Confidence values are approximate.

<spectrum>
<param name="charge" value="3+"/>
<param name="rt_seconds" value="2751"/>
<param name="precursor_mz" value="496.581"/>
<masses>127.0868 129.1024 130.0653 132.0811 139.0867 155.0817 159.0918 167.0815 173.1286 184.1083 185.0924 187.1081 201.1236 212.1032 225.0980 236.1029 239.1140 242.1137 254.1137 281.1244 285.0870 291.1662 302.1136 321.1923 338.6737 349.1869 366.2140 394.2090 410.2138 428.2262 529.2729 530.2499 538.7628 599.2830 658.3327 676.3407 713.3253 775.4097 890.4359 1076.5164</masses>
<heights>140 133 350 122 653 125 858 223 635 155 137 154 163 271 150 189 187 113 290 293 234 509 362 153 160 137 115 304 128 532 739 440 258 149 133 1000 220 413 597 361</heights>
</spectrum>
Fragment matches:
mz,ion
291.1662,y3+ +SGK
428.2262,y4+ +H
529.2729,y5+ +T
676.3407,y6+ +F
338.6737,y6++
775.4097,y7+ +V
890.4359,y8+ +D
1076.5164,y9+ +W
538.7628,y9++
212.1032,b2+ +(cam)-GP
713.3253,b6+
599.2830,b10++
129.1024,y1-H2O+
187.1081,y2-NH3+
410.2138,y4-H2O+
658.3327,y6-H2O+
530.2499,y9-NH3++
281.1244,b3-H2O+
394.2090,b4-H2O+
184.1083,a2+
167.0815,internal-PS-H2O
173.1286,internal-SI-CO
185.0924,internal-PS
201.1236,internal-SI
225.0980,internal-HS
239.1140,internal-TH
302.1136,internal-WD
159.0918,imm(W)
Sequence: (cam)-GPSIWDVFTHSGK (0.65) / other (0.35)

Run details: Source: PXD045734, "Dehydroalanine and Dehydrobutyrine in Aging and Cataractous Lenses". Derived from Homo sapiens. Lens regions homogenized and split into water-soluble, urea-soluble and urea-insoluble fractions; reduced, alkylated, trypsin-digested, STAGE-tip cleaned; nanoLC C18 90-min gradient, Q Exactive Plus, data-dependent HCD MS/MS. Enzymatic digestion was performed using trypsin. MS2 fragmentation method: HCD.